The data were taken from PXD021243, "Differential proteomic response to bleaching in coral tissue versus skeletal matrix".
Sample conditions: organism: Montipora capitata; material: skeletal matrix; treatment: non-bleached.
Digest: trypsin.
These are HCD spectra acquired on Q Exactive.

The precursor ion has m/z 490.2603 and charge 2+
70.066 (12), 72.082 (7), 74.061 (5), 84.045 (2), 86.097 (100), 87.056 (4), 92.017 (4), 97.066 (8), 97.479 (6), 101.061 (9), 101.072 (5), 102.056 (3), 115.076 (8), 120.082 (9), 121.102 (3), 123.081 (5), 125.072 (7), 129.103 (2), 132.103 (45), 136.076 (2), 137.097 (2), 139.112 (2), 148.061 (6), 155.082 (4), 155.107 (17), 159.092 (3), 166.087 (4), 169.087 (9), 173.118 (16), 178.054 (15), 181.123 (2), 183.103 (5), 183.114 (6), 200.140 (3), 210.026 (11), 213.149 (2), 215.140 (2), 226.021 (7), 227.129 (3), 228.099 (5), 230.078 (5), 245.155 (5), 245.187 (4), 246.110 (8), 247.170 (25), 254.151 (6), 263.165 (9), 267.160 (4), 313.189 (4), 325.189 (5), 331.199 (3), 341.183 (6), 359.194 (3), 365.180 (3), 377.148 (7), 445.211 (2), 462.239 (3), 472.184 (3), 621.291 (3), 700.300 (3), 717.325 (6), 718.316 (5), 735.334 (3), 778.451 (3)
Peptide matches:
1. SGTIFDNIL, medium, 65%
2. SGTIFDNII, very low, 35%
Measured neutral mass: 978.506 Da
Marked peaks for the first candidate:
70.066 12 unassigned
72.082 7 unassigned
74.061 5 imm. T
84.045 2 unassigned
86.097 100 imm. L/I
87.056 4 imm. N
92.017 4 unassigned
97.066 8 unassigned
97.479 6 unassigned
101.061 9 unassigned
101.072 5 unassigned
102.056 3 unassigned
115.076 8 unassigned
120.082 9 imm. F
121.102 3 unassigned
123.081 5 unassigned
125.072 7 unassigned
129.103 2 unassigned
132.103 45 y1
136.076 2 unassigned
137.097 2 unassigned
139.112 2 unassigned
148.061 6 unassigned
155.082 4 unassigned
155.107 17 unassigned
159.092 3 unassigned
166.087 4 unassigned
169.087 9 unassigned
173.118 16 unassigned
178.054 15 unassigned
181.123 2 unassigned
183.103 5 unassigned
183.114 6 unassigned
200.140 3 unassigned
210.026 11 unassigned
213.149 2 unassigned
215.140 2 unassigned
226.021 7 unassigned
227.129 3 unassigned
228.099 5 b3-H2O
230.078 5 unassigned
245.155 5 unassigned
245.187 4 y2
246.110 8 b3
247.170 25 unassigned
254.151 6 unassigned
263.165 9 unassigned
267.160 4 unassigned
313.189 4 unassigned
325.189 5 unassigned
331.199 3 a4
341.183 6 b4-H2O
359.194 3 b4
365.180 3 unassigned
377.148 7 internal-FDN
445.211 2 unassigned
462.239 3 unassigned
472.184 3 unassigned
621.291 3 b6
700.300 3 unassigned
717.325 6 b7-H2O
718.316 5 unassigned
735.334 3 b7
778.451 3 unassigned